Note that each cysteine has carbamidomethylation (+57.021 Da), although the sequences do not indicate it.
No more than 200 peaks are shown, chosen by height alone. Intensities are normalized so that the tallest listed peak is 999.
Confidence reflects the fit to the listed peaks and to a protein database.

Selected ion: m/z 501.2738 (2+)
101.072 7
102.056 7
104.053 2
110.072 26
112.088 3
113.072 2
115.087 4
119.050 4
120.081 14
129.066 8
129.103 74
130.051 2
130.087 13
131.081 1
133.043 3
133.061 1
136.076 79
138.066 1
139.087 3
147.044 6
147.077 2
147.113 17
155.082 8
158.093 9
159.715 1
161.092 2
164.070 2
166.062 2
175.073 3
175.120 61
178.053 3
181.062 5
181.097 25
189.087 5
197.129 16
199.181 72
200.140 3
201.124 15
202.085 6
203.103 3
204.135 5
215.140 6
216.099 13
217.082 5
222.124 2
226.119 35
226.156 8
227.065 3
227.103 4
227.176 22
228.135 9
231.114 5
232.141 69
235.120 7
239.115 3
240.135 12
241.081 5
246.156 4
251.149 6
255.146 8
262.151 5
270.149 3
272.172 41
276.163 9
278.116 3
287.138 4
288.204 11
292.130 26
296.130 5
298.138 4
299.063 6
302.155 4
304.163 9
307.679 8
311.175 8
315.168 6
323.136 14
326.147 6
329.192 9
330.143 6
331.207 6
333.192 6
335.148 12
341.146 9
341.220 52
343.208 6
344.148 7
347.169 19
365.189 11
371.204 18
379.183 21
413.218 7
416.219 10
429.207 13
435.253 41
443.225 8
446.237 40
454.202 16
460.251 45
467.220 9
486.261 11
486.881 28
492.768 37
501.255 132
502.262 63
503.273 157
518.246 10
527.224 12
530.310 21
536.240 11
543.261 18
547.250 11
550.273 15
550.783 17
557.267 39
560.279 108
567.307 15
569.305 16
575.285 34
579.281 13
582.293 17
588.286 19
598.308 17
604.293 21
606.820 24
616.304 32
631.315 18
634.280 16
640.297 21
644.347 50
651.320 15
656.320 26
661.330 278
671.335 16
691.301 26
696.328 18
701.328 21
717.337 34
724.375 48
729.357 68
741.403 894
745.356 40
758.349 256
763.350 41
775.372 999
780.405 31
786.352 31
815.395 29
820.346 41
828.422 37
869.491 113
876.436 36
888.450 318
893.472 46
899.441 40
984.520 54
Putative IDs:
#1 ILNTNVDGR (confidence 99%)
Calculated mass: 1000.5302 Da | Precursor mass error: +2.9 ppm | Backbone bonds with an ion: 8 of 8 | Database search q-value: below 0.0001 | Protein's organism: Toxoplasma gondii | Stretches of unproven order: none
What each peak is: imm(R-NH3) = 112.09 | y1-NH3 = 158.09 | y1 = 175.12 | a2 = 199.18 | int LN-CO = 200.14 | int NT = 216.10 | b2 = 227.18 | int LN = 228.14 | y2 = 232.14 | int TNV = 315.17 | y3-NH3 = 330.14 | b3 = 341.22 | y3 = 347.17 | y7-H2O++ = 379.18 | y4-NH3 = 429.21 | int LNTN = 443.23 | y4 = 446.24 | y5 = 560.28 | y6 = 661.33 | y7-NH3 = 758.35 | y7 = 775.37 | y8 = 888.45

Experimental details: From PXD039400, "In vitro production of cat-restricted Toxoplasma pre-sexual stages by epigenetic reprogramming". Species listed for the study: Homo sapiens and Toxoplasma gondii RH. Recorded for this sample: strain: RH AP2XII-1 mAID / AP2XI-2 mAID; material: infected human foreskin fibroblast cells; genotype: AP2XII-1 and AP2XI-2 conditional double knockdown (auxin-inducible degron); treatment: indole-3-acetic acid (AP2 depletion); time: 48 h; medium: DMEM with 10% fetal bovine serum. Digestion was done with trypsin. Mass spectrometer: Q Exactive HF.